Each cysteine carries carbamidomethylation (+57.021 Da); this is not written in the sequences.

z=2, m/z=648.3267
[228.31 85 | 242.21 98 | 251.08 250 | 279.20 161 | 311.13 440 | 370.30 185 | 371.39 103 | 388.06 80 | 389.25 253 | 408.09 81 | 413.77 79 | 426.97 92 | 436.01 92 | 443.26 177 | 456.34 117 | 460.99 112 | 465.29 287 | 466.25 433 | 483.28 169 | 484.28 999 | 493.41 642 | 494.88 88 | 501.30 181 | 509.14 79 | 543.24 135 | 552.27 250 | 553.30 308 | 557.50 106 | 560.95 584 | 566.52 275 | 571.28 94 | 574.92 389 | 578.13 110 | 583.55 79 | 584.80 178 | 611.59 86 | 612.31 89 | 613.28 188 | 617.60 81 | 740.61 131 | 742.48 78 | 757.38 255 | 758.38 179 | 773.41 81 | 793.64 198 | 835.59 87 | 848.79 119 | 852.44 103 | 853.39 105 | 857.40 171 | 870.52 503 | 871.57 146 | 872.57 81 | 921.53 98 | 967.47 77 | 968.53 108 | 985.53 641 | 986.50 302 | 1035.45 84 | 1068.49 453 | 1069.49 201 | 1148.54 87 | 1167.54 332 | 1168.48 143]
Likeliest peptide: KVSKQGEIDYE - 99%
Elemental formula: C56H90N14O21
Mass error: -1.3 ppm
Matched intensity: 43%
Bonds covered: 8 of 10
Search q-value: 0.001
From protein: Probable 26S proteasome subunit rpt4 (rpt4, O74445)
Organism: Schizosaccharomyces pombe
Precursor neutral mass: 1294.639 Da
Order not shown by the fragments: S3-K4, G6-E7
Annotated peaks: {"311.13": "y2", "853.39": "y7", "1068.49": "y9", "1167.54": "y10", "228.31": "b2", "443.26": "b4", "571.28": "b5", "757.38": "b7", "870.52": "b8", "985.53": "b9", "493.41": "b9^2", "1148.54": "b10", "574.92": "b10^2", "553.30": "b5-H2O", "852.44": "b8-H2O", "967.47": "b9-H2O", "968.53": "b9-NH3", "871.57": "b8 13C", "986.50": "b9 13C", "1069.49": "y9 13C", "1168.48": "y10 13C"}

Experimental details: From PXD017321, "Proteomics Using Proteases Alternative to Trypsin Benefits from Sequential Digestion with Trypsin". Source species: Schizosaccharomyces pombe OY26. The sample: strain: oy26; material: whole cell lysate; extract: in-gel digest with GluC. The protease here was Glu-C. Precursors were fragmented using CID; instrument: LTQ Orbitrap Elite. MS2 resolution: low (0.5 m/z tolerance).